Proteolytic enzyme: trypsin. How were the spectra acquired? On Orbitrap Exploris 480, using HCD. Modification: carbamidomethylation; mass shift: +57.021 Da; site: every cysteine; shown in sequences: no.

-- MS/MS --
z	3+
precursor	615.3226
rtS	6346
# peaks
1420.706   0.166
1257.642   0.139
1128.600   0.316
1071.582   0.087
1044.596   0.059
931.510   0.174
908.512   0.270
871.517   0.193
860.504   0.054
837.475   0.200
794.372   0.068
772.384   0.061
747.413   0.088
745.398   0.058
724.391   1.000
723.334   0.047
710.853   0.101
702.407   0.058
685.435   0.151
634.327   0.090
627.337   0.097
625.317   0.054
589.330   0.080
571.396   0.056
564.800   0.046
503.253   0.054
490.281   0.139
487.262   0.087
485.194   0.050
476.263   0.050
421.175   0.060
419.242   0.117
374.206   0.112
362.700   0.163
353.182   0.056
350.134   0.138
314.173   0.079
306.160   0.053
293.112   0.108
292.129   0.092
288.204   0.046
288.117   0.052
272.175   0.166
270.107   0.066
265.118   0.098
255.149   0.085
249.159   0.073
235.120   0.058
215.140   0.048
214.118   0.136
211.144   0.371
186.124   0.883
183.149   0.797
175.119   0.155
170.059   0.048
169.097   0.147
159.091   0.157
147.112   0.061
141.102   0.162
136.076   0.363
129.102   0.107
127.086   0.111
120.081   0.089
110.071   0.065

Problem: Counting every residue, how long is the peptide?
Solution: It has 16 residues.

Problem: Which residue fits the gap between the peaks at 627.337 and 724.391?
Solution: The residue mass of proline (P) is 97.053, which matches the gap of 97.054.

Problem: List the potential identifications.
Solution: NVPIYEGYALPHAIMR (secure, 99%)

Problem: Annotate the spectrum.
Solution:
y6 724.391
a2 186.124
int. PI-CO 183.149
int. PI 211.144
Imm-Y 136.076
y10 1128.600
y8 908.512
y7 837.475
y12 1420.706
y6^2+ 362.700
y1 175.119
y4 490.281
y11 1257.642
int. YEG 350.134
b2 214.118
y3 419.242
int. PIY 374.206
int. YE 293.112
y12^2+ 710.853
int. YE-CO 265.118
y5 627.337
int. GYA 292.129
y9 1071.582
y5^2+ 314.173
Imm-H 110.071
int. EGYA 421.175
int. PH 235.120
int. PIYE 503.253
y2 306.160
int. PIYEGY 723.334
y10^2+ 564.800

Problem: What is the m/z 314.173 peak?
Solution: The signal at m/z 314.173 corresponds to y5^2+, namely the last 5 residues (HAIMR), charge 2+.

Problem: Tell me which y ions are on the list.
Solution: y1, y2, y3, y4, y5, y6, y7, y8, y9, y10, y11 and y12.